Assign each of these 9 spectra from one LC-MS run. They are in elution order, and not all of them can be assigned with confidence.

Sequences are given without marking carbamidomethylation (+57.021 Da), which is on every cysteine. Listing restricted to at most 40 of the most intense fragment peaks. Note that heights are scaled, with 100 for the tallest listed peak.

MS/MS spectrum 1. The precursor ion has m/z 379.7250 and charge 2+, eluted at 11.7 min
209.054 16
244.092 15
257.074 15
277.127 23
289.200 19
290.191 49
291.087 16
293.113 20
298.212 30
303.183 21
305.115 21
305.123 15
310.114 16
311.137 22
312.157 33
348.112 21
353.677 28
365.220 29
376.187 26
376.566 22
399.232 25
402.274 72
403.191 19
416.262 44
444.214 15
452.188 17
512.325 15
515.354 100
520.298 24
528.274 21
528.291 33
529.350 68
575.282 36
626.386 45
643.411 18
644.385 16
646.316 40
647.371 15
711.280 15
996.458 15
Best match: DQLLAAK - 0.40 / none of these - 0.60
Peak assignments: b2 244.092, int. LLA 298.212, y4 402.274, y5 515.354, y6-NH3 626.386, y6 643.411

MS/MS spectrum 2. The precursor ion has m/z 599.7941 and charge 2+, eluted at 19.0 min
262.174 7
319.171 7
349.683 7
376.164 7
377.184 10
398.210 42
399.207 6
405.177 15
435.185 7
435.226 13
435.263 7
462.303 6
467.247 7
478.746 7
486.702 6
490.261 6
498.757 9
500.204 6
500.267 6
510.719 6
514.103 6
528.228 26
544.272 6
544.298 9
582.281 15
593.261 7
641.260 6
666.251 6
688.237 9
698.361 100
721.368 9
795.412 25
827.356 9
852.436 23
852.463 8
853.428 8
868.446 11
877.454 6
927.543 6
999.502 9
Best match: no peptide assigned

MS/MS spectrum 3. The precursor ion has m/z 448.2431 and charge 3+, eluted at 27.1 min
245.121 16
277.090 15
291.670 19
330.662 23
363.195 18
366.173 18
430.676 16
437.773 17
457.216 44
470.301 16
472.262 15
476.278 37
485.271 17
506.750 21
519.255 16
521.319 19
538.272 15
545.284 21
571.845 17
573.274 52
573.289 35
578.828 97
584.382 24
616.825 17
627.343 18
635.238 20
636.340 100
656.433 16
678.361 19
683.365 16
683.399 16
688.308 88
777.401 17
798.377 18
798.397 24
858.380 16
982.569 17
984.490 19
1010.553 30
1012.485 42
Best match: none found

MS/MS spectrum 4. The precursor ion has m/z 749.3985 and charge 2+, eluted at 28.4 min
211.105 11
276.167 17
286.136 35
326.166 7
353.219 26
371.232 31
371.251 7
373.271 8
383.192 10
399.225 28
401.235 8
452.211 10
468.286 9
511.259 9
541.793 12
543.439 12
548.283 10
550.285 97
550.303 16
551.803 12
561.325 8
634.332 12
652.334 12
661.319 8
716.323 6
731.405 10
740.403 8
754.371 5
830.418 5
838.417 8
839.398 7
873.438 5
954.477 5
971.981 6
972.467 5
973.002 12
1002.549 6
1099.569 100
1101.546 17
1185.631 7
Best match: unknown

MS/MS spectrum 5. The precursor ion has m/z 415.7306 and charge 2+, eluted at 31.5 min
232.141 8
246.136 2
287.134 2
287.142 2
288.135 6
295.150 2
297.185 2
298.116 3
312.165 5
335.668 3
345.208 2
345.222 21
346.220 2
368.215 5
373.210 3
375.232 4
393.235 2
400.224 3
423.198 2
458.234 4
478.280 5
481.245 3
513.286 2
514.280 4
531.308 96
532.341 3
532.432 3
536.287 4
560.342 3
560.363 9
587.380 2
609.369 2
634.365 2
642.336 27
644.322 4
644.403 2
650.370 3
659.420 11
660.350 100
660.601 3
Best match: no confident match

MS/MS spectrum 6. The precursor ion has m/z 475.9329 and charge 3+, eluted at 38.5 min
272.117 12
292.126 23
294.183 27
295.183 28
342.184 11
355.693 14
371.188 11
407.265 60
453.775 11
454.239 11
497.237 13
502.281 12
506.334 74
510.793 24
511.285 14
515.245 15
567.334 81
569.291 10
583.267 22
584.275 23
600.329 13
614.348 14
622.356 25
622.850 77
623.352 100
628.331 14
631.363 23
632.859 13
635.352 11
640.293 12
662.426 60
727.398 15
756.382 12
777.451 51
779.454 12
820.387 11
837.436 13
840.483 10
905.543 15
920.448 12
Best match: no reliable match
A peptide near this m/z would explain some peaks: YQLDKDGVVLFK [z=3] - y2 294.183, y3 407.265, y4 506.334, y6 662.426, y7 777.451, b7 820.387, y8 905.543

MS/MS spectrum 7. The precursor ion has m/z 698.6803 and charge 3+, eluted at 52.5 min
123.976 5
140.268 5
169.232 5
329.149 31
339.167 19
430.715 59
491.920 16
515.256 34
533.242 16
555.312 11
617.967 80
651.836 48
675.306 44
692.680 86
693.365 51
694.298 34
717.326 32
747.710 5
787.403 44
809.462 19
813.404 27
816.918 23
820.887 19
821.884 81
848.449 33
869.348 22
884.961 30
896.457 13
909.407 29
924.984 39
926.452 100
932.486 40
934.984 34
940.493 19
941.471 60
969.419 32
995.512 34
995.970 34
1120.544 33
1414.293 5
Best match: unassigned

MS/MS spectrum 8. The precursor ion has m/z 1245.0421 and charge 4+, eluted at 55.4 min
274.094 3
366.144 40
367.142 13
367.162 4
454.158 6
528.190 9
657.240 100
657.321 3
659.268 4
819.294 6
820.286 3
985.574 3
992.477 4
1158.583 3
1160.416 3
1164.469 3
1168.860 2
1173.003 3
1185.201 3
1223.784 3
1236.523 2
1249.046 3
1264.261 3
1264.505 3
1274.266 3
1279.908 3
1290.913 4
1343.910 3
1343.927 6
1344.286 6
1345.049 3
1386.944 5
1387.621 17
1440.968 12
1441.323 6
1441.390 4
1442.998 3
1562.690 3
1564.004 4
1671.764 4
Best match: no confident match

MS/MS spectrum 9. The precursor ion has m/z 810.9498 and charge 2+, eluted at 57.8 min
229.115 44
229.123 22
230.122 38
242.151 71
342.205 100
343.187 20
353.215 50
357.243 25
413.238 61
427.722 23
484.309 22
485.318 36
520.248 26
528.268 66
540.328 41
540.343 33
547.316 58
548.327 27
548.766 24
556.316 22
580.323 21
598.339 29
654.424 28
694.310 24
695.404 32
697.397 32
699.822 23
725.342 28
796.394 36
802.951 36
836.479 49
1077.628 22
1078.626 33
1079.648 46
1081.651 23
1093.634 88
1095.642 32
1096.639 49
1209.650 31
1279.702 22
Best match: unassigned

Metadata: The study's record names Homo sapiens and Sus scrofa domesticus. The study tests whether human gastric organoids grown as monolayers at the air-liquid interface produce mucus (bioengineered gastric mucus) resembling native gastric mucus. Proteomics compares bioengineered mucus with native gastric mucus samples and a porcine gastric mucus/mucin sample. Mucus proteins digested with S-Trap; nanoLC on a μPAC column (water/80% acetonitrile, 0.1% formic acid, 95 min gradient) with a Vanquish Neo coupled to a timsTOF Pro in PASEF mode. Peptides were produced with trypsin as the protease. Run on Bruker Daltonics timsTOF series.